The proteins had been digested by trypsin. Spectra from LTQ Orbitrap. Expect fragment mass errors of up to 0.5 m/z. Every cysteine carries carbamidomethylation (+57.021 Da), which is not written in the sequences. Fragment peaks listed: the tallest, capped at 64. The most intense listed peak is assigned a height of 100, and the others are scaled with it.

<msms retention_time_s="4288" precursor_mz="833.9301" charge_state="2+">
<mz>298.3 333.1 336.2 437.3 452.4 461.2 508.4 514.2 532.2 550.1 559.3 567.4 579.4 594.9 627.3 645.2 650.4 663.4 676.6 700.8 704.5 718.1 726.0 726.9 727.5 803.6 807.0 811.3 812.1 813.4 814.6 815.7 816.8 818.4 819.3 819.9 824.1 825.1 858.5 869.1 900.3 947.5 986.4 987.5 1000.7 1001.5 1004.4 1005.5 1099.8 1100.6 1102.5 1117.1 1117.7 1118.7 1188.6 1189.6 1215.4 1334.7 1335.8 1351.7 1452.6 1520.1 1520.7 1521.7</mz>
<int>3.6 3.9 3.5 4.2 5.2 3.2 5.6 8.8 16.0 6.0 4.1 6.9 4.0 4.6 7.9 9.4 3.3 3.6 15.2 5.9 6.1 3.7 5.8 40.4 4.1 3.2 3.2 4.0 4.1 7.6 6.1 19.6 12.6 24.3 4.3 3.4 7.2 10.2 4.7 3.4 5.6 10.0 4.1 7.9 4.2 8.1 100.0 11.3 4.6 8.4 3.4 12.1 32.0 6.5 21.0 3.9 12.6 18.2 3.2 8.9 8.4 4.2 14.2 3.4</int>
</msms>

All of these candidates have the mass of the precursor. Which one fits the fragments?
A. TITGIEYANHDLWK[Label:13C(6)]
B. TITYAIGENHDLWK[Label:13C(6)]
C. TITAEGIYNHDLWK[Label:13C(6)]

It's B: TITYAIGENHDLWK[Label:13C(6)].

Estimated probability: 0.99
Ions assigned: [(452.4, "y3 +LWK[Label:13C(6)]"), (567.4, "y4 +D"), (704.5, "y5 +H"), (818.4, "y6 +N"), (947.5, "y7 +E"), (1004.4, "y8 +G"), (1117.7, "y9 +I"), (559.3, "y9^2"), (1188.6, "y10 +A"), (594.9, "y10^2"), (1351.7, "y11 +Y"), (676.6, "y11^2"), (1452.6, "y12 +T"), (726.9, "y12^2"), (663.4, "b6"), (1100.6, "b10"), (1215.4, "b11 +D"), (986.4, "y8-H2O"), (987.5, "y8-NH3"), (1334.7, "y11-NH3"), (298.3, "b3-H2O"), (461.2, "b4-H2O"), (532.2, "b5-H2O"), (645.2, "b6-H2O"), (825.1, "prec-H2O^2"), (819.3, "y6+i"), (1005.5, "y8+i"), (1118.7, "y9+i"), (1189.6, "y10+i"), (1335.8, "y11-NH3+i")]